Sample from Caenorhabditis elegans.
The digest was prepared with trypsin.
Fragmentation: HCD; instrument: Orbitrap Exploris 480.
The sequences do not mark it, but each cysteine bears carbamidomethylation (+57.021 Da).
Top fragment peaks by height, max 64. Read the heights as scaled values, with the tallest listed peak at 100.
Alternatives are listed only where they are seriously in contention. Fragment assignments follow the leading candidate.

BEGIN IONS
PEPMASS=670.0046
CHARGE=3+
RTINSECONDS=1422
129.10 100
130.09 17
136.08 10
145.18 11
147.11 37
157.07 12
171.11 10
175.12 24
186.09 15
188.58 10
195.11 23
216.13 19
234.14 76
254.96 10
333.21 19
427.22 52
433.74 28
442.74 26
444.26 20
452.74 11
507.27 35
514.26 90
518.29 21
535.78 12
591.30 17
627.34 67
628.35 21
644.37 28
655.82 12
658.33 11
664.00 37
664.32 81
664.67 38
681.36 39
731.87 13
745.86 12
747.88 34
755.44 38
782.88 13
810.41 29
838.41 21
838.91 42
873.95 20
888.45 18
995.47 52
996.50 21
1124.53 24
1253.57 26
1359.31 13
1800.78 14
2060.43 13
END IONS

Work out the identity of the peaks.
y1-18	129.10
b4	514.26
b11^2+	664.32
y2	234.14
b5	627.34
y9	995.47
b14^2+ isotope	838.91
y6	681.36
b6	755.44
y1	147.11
precursor-18^3+	664.00
b8^2+	507.27
y13^2+	747.88
y7	810.41
b7-18^2+	433.74
b7^2+	442.74
y11	1253.57
y10	1124.53
b14^2+	838.41
b8-17	996.50
y5	518.29
y2-18	216.13
y3	333.21
b10-17^2+	591.30
y1-17	130.09
internal GQ	186.09
b11-17^2+	655.82
b9^2+	535.78
b12^2+	745.86
Y immonium	136.08

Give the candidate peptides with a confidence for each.
RELDLKEEGQEYGQVSK (prob. 0.99)

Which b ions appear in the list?
b4, b5, b6, b7, b8, b9, b11, b12 and b14.